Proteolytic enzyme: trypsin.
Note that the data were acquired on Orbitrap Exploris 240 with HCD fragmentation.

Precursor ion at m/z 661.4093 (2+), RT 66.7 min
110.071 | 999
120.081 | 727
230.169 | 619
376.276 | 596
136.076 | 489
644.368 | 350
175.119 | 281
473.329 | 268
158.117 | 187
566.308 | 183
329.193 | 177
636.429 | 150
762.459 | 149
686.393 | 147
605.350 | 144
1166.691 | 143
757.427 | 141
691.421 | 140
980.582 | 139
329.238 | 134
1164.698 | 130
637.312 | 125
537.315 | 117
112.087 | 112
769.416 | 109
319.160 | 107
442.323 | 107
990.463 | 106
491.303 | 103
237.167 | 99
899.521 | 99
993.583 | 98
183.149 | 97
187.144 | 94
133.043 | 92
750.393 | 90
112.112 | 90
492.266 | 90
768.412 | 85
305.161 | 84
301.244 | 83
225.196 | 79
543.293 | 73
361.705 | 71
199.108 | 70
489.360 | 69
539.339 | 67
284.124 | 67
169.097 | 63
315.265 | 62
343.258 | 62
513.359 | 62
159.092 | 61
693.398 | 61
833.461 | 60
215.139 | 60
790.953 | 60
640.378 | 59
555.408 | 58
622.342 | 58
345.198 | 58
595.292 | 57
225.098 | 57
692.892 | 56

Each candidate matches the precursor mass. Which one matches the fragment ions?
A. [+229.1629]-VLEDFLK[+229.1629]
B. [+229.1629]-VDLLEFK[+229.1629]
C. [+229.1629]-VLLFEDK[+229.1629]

Candidate A.

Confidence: very high
Fragment annotation: F immonium 120.081, tag ion 230.169, a1 301.244, b1 329.238, y1 376.276, b2 442.323, y2 489.360, y3 636.429, b4 686.393, b5 833.461, y6 993.583